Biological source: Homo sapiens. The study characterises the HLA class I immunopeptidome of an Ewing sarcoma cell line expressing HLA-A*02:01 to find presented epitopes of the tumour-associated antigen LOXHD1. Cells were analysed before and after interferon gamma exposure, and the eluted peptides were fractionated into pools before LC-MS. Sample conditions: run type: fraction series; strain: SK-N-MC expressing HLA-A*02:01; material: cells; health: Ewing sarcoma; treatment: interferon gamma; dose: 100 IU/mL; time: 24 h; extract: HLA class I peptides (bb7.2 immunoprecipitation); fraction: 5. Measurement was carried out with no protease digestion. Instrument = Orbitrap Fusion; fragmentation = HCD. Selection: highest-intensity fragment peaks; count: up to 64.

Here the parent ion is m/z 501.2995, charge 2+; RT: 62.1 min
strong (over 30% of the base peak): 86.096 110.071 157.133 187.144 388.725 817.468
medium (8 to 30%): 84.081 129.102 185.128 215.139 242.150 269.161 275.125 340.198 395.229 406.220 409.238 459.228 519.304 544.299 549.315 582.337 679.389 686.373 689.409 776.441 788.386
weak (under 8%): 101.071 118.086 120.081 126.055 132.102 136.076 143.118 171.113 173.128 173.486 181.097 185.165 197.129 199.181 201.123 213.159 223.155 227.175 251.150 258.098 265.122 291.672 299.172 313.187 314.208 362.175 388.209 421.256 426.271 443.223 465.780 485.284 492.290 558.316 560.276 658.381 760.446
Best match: ALGAGILHHL, probability 0.99
Theoretical neutral mass: 1000.5818 Da
Matched intensity: 52%
Bonds covered: 8 of 9
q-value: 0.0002
Protein's organism: Homo sapiens
Order not shown by the fragments: G5-I6
Matched peaks: immonium L/I at 86.10, immonium H at 110.07, y1 at 132.10, LG-CO internal at 143.12, a2 at 157.13, LG internal at 171.11, b2 at 185.13, IL-CO internal at 199.18, IL internal at 227.18, b3 at 242.15, y2-H2O at 251.15, y2 at 269.16, HH internal at 275.13, LGAG internal at 299.17, b4 at 313.19, y3-H2O at 388.21, y3 at 406.22, y8^2 at 409.24, GILH internal at 421.26, y9^2 at 465.78, precursor-H2O^2 at 492.29, y4 at 519.30, y6 at 689.41, y7 at 760.45, y8 at 817.47
Probable co-eluting peptide: TIVETPPM(+15.99)V (2+), giving y1 at 118.09, b2 at 215.14, y2 at 265.12, b3 at 314.21, y3 at 362.18, y4 at 459.23, b5 at 544.30, y5 at 560.28, y7 at 788.39